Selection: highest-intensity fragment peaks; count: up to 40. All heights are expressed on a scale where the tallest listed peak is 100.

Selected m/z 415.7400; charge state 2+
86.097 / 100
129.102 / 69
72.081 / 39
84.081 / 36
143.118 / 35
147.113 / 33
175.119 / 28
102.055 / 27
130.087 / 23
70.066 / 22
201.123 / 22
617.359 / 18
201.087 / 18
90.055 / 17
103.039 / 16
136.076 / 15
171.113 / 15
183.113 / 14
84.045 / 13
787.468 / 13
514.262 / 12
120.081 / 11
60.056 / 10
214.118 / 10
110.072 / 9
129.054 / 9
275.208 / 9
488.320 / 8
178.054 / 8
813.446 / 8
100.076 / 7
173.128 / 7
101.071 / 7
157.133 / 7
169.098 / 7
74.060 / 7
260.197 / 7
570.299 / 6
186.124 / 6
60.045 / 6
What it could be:
1) [Carbamyl]-GLENVKK | good
Modifications: carbamylation on the N-terminus
Formula: C35H63N11O12
Precursor error: -0.4 ppm
Explained intensity: 53%
Bonds covered: 4 of 6
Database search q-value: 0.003
Protein match: 1-acyl-sn-glycerol-3-phosphate acyltransferase (SLC1, P33333)
Location: 140-146
Neutral mass: 829.465 Da
Marked peaks: 72.081 -> immonium V | 84.045 -> immonium E-H2O | 84.081 -> immonium K-NH3 | 86.097 -> immonium L/I | 102.055 -> immonium E | 129.102 -> y1-H2O | 130.087 -> y1-NH3 | 147.113 -> y1 | 186.124 -> a2 | 214.118 -> b2 | 275.208 -> y2 | 488.320 -> y4 | 617.359 -> y5

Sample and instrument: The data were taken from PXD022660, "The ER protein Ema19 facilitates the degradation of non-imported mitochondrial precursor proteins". The study's record names Chlamydomonas reinhardtii and Saccharomyces cerevisiae. Recorded for this sample: material: cell lysate; medium: full medium with 2% glucose; extract: GFP-Trap co-immunoprecipitation, on-bead tryptic digest. Peptides were produced with trypsin as the protease. MS/MS acquired on Q Exactive HF. These are deconvoluted peaks, so an ion of higher charge, the precursor included, can appear at its 1+ m/z.